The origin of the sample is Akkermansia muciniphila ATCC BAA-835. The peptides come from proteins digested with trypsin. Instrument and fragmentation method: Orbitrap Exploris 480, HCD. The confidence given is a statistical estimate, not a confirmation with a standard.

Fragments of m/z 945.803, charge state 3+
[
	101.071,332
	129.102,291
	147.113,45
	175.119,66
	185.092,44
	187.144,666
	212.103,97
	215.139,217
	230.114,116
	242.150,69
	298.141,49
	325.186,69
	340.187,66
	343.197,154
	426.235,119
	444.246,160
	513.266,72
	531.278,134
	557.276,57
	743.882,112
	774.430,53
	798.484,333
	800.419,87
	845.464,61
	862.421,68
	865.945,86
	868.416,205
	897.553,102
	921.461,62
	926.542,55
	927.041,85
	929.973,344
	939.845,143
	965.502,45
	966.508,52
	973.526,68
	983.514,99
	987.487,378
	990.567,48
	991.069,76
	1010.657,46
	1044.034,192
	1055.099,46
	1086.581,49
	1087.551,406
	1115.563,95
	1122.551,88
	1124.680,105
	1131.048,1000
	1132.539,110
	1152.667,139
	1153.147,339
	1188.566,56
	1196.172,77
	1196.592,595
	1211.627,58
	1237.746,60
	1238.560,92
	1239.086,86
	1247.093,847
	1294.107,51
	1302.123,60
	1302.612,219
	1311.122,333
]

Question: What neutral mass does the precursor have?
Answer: With 1.00728 as the proton mass, (m/z − 1.00728) × 3 = 2834.387 Da.

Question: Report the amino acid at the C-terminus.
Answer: Arginine (R)

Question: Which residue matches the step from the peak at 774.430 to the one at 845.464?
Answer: The difference is 71.034, which corresponds to alanine (A), residue mass 71.037.

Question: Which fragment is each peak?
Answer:
1131.048 → y19(2+)
1247.093 → y21(2+)
187.144 → a2
1196.592 → y20(2+)
1087.551 → y18(2+)
987.487 → y16(2+)
929.973 → y15(2+)
1311.122 → y22(2+)
101.071 → immonium Q
1302.612 → y22-NH3(2+)
215.139 → b2
1044.034 → y17(2+)
444.246 → b4
343.197 → b3
426.235 → b4-H2O
230.114 → int QT
743.882 → y12(2+)
212.103 → int QT-H2O
1122.551 → y19-NH3(2+)
800.419 → y13(2+)
865.945 → y14(2+)
242.150 → int LQ
325.186 → b3-H2O
973.526 → y8
862.421 → b8
175.119 → y1
921.461 → y15-NH3(2+)
845.464 → y7
1302.123 → y22-H2O(2+)
557.276 → b5-H2O
774.430 → y6

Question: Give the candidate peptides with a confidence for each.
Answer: TLQTMSSIDQMLNRNEQANMLLQR
ID confidence: confident, 99%
Runners-up: none in contention
Looks chimeric with: ESVKSPVQGAPLEFQLNLVPVRDALK (3+), giving y1 147.113, b5 531.278, y7 798.484, y8 897.553, b10 983.514, y10 1124.680